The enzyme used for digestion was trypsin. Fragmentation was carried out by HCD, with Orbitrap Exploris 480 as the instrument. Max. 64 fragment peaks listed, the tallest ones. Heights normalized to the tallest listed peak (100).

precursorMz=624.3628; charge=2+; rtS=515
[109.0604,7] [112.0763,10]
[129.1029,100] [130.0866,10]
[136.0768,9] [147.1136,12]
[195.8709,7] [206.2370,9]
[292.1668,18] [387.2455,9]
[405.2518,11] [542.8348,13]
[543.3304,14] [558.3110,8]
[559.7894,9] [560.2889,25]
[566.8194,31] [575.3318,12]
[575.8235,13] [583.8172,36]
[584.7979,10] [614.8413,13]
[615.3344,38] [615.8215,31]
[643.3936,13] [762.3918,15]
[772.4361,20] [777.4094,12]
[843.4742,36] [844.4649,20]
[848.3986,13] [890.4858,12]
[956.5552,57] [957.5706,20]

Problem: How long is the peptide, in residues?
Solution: Residue count: 11.

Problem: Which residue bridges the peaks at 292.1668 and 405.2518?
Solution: The gap equals 113.0850 and corresponds to leucine or isoleucine (L/I), which has a residue mass of 113.0841.

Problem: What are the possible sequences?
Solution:
- YKLAEGVRPSK, 99%

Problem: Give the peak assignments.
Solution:
* 129.10 = y1-18
* 130.09 = y1-17
* 136.08 = imm. Y
* 147.11 = y1
* 292.17 = b2
* 387.25 = b3-18
* 405.25 = b3
* 542.83 = y10^2
* 643.39 = y6
* 772.44 = y7
* 843.47 = y8
* 956.56 = y9

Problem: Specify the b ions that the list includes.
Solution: b2 and b3.

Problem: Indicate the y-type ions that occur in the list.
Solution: y1, y6, y7, y8, y9 and y10.